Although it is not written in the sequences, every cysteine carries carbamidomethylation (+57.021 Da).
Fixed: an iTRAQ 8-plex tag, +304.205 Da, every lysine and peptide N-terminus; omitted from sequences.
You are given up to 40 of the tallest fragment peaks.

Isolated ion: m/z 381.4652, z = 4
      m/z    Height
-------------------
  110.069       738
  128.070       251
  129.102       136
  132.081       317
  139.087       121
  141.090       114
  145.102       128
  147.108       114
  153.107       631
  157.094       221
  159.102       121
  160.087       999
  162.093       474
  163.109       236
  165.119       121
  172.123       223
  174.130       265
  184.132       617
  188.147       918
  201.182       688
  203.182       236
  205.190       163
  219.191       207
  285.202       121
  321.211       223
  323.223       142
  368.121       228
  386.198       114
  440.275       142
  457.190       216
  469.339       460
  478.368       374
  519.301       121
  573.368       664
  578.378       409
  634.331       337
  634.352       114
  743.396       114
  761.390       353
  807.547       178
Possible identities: {"VDDHLMGK": "probable"}
Formula: C52[13C]14H111N17[15N]2O19S
Theoretical neutral mass: 1521.8435 Da
Precursor error: -7.7 ppm
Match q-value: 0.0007
Source protein: Luc7-like protein 3 (Luc7l3, Q5SUF2)
Residues: 208-215
Taxon: Mus musculus
Precursor neutral mass: 1521.832 Da
Residues the ladder does not order: V1-D2, L5-K8
Labelled peaks: Imm-H (110.069), b4^2 (386.198), b2 (519.301), b3 (634.331)

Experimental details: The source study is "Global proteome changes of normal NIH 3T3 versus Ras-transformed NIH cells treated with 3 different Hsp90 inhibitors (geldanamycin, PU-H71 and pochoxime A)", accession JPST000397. In terms of species, the sample is from Mus musculus. Experimental condition: material: cultured fibroblast cells; time: 24 h treatment; medium: DMEM with 10% fetal bovine serum; mixed in run: normal NIH-3T3 and Ras-transformed NIH-3T3 cells treated with vehicle (DMSO), geldanamycin, PU-H71 or pochoxime A. Cleavage enzyme: trypsin. The spectra were recorded on TripleTOF 5600.